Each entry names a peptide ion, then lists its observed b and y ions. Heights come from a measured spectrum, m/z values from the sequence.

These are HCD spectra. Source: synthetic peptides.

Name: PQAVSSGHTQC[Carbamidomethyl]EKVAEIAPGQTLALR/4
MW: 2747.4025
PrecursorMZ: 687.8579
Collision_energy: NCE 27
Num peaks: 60
175.119 2 y1
226.119 18 b2
288.203 1 y2
297.156 9 b3
351.219 1 y6^2
359.240 5 y3
379.730 1 y7^2
382.688 3 b8^2
396.224 5 b4
428.256 91 y8^2
433.212 2 b9^2
463.775 13 y9^2
470.886 1 b13^3
472.324 5 y4
483.256 1 b5
497.241 1 b10^2
503.909 1 b14^3
520.317 1 y10^2
527.588 3 b15^3
570.288 1 b6
570.602 9 b16^3
573.372 13 y5
577.256 1 b11^2
608.297 12 b17^3
627.310 1 b7
631.976 25 b18^3
641.778 4 b12^2
664.327 2 b19^3
683.334 5 b20^3
701.430 7 y6
705.825 6 b13^2
726.020 1 b21^3
755.359 6 b14^2
758.452 19 y7
759.702 1 b22^3
764.369 3 b8
785.069 2 y22^3
790.878 10 b15^2
818.092 1 y23^3
841.771 6 y24^3
855.505 100 y8
865.416 1 b9
878.475 2 y16^2
884.457 2 y25^3
911.941 8 b17^2
926.542 18 y9
942.504 1 y17^2
947.460 21 b18^2
993.028 1 y18^2
1024.497 1 b20^2
1039.626 4 y10
1088.526 1 b21^2
1153.505 1 b11
1168.668 2 y11
1177.100 1 y22^2
1239.706 2 y12
1282.548 2 b12
1338.774 1 y13
1410.643 1 b13
1509.711 1 b14

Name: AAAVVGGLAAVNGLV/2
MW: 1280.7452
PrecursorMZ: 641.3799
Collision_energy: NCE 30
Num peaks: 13
118.086 23 y1
143.081 17 b2
214.119 84 b3
231.170 17 y2
313.187 100 b4
412.255 45 b5
469.277 36 b6
526.298 35 b7
639.382 34 b8
710.420 29 b9
781.457 45 b10
880.525 25 b11
1051.589 84 b13

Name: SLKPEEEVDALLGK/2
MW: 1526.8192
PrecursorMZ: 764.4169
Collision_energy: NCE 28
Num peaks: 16
147.113 13 y1
201.123 18 b2
204.134 12 y2
317.218 9 y3
329.218 10 b3
430.302 4 y4
501.340 10 y5
600.311 19 y11^2
616.366 4 y6
664.359 63 y12^2
684.356 3 b6
1098.531 4 b10
1102.563 5 y10
1199.615 100 y11
1211.615 7 b11
1324.699 5 b12

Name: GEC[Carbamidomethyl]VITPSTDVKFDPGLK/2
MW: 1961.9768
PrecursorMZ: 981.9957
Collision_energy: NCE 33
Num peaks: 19
147.113 4 y1
187.071 7 b2
260.197 2 y2
347.102 73 b3
414.271 100 y4
446.170 32 b4
529.298 3 y5
559.254 8 b5
652.348 8 y12^2
660.302 14 b6
676.366 11 y6
702.872 3 y13^2
804.461 14 y7
903.530 8 y8
1206.636 3 y11
1303.689 55 y12
1404.737 26 y13
1517.821 5 y14
1549.720 4 b14

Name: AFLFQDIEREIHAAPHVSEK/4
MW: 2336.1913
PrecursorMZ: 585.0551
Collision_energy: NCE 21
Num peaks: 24
147.113 1 y1
219.113 18 b2
332.197 6 b3
348.687 1 y6^2
488.254 2 y9^2
539.290 1 y14^3
544.796 1 y10^2
577.632 2 y15^3
580.302 2 b15^3
620.318 10 y16^3
625.314 1 b10^2
625.988 1 b16^3
669.341 44 y17^3
687.368 1 y12^2
688.022 1 b18^3
696.367 2 y6
707.036 100 y18^3
722.351 1 b6
756.059 5 y19^3
767.405 1 y7
808.431 1 y14^2
838.442 1 y8
865.945 1 y15^2
1031.529 1 b18^2

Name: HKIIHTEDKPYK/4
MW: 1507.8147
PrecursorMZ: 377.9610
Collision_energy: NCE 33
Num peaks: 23
127.087 6 b3^3
147.113 54 y1
204.118 63 y3^2
266.161 33 b2
268.166 3 y4^2
310.176 93 y2
315.198 43 b5^2
365.722 13 b6^2
379.245 24 b3
390.200 3 y6^2
407.229 100 y3
430.243 7 b7^2
440.724 3 y7^2
454.910 5 b11^3
487.756 23 b8^2
492.329 27 b4
509.254 12 y8^2
535.324 10 y4
622.338 3 y10^2
629.388 5 b5
650.351 9 y5
779.393 4 y6
880.441 6 y7

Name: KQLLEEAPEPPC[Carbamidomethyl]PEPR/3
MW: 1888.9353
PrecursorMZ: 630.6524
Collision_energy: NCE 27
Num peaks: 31
175.119 1 y1
249.637 1 y4^2
257.161 1 b2
272.172 10 y2
329.652 1 y5^2
370.245 1 b3
371.211 1 b6^2
378.179 6 y6^2
406.729 2 b7^2
426.705 100 y7^2
455.256 2 b8^2
483.329 2 b4
498.267 7 y4
519.777 1 b9^2
539.753 7 y9^2
568.303 1 b10^2
575.271 1 y10^2
612.372 3 b5
616.830 1 b11^2
658.298 3 y5
696.845 1 b12^2
741.414 6 b6
755.350 19 y6
812.451 28 b7
852.403 28 y7
909.504 1 b8
981.446 2 y8
1038.547 27 b9
1078.499 3 y9
1135.599 1 b10
1392.683 1 b12

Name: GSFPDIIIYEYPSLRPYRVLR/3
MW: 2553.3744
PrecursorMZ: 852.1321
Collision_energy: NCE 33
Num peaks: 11
175.119 13 y1
617.293 5 b6
628.883 12 y10^2
710.415 33 y11^2
774.936 19 y12^2
856.468 73 y13^2
913.010 100 y14^2
969.552 76 y15^2
1026.094 30 y16^2
1083.607 28 y17^2
1132.134 53 y18^2

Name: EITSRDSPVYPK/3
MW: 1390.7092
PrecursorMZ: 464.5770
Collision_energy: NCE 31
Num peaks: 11
147.113 29 y1
243.134 4 b2
244.166 71 y2
302.179 24 y5^2
407.229 28 y3
481.259 7 y8^2
506.297 9 y4
524.775 40 y9^2
575.299 100 y10^2
603.350 21 y5
690.382 4 y6

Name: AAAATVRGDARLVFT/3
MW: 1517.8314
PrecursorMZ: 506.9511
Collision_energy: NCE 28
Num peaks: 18
120.066 3 y1
143.081 19 b2
214.119 6 b3
267.134 1 y2
285.156 1 b4
517.791 1 y9^2
520.783 1 b11^2
567.325 3 y10^2
577.325 1 b12^2
617.849 16 y11^2
626.860 3 b13^2
653.367 31 y12^2
688.886 100 y13^2
700.394 4 b14^2
706.425 3 y6
724.404 18 y14^2
813.421 1 b9
878.473 1 y8

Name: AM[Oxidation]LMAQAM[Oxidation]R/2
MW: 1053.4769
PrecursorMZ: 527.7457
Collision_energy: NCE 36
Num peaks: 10
175.119 21 y1
219.080 100 b2
261.129 7 y4^2
322.154 3 y2
332.164 38 b3
393.191 10 y3
521.250 14 y4
592.287 46 y5
723.328 34 y6
836.412 32 y7